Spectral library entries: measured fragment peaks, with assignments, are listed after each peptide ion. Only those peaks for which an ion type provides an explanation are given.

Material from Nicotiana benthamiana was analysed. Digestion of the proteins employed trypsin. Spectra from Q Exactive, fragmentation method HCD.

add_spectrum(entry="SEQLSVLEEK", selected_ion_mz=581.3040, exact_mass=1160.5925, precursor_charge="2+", masses=[185.165,189.087,201.124,213.160,215.139,217.082,243.134,258.144,276.155,345.140,387.191,405.198,464.262,518.283,617.351,704.384,817.466,928.501,945.524], heights=[21,72,10,15,11,49,10,20,25,34,19,20,31,46,23,100,72,34,32], label=["int VL-CO","a2","int LS","int VL","int LE-CO","b2","int LE","y2-H2O","y2","b3","y3-H2O","y3","y8-H2O++","y4","y5","y6","y7","y8-NH3","y8"])
Confidence: 0.99

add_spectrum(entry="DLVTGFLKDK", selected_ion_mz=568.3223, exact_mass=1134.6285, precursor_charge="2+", masses=[177.102,185.164,201.123,205.096,213.160,229.118,233.165,242.186,261.160,262.139,306.144,328.186,372.228,390.236,404.731,419.232,429.238,454.268,503.323,650.391,707.408,808.455,889.514,907.523], heights=[19,5,100,8,4,70,3,4,4,6,9,8,3,10,6,5,7,12,9,7,37,88,3,39], label=["int GF-CO","int LV-CO","a2","int GF","int LV","b2","int FL-CO","int LK","int FL","y2","int TGF","b3","y3-H2O","y3","y7++","int TGFL","b4","y8++","y4","y5","y6","y7","y8-H2O","y8"])
Confidence: 0.99

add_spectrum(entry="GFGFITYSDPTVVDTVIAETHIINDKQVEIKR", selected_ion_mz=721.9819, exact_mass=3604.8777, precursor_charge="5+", masses=[173.128,175.119,177.102,201.124,205.097,228.134,233.165,237.123,261.159,262.118,265.117,381.192,409.186,494.275,522.270,636.364,741.408,797.464,861.978,873.494,897.495,945.522,954.038,988.436,1054.099,1111.608,1161.141,1168.527,1186.536,1242.716], heights=[27,18,50,18,30,18,23,31,16,22,16,26,18,17,13,28,36,21,26,20,98,13,100,20,17,36,28,25,15,14], label=["int TV-CO","y1","a2","int TV","b2","int IN","int FI-CO","int TY-CO","int FI","b3","int TY","a4","b4","a5","b5","y16+++","y19+++","y13++","y14++","y23+++","y15++","y16-NH3++","y16++","b9","y18++","y19++","y20++","b11-H2O","b11","y10"])
Confidence: 0.99